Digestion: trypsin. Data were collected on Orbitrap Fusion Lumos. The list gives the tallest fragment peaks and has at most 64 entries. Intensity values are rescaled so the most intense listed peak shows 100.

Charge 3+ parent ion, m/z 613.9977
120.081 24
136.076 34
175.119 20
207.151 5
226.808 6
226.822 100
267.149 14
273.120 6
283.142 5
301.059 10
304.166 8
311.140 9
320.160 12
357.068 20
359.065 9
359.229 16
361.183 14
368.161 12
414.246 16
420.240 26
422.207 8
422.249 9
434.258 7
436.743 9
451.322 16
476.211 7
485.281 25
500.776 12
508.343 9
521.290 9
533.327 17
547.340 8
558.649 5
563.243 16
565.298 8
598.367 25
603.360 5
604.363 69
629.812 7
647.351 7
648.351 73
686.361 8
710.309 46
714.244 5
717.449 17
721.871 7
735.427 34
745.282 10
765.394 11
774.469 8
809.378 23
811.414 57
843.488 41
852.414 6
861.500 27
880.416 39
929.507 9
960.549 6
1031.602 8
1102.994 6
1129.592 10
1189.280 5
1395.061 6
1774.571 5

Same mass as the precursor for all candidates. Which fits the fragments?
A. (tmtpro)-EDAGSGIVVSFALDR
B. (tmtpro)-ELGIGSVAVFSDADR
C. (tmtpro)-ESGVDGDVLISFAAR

Answer: B, (tmtpro)-ELGIGSVAVFSDADR. Compare the matched b and y ions: 2 for A, 14 for B and 3 for C.

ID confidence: 99%
Peak labels: 175.12 -> y1+ | 361.18 -> y3+ | 476.21 -> y4+ | 563.24 -> y5+ | 710.31 -> y6+ | 809.38 -> y7+ | 880.42 -> y8+ | 434.26 -> b1+ | 547.34 -> b2+ | 604.36 -> b3+ | 717.45 -> b4+ | 774.47 -> b5+ | 861.50 -> b6+ | 1031.60 -> b8+ | 273.12 -> y2-NH3+ | 843.49 -> b6-H2O+ | 120.08 -> Imm-F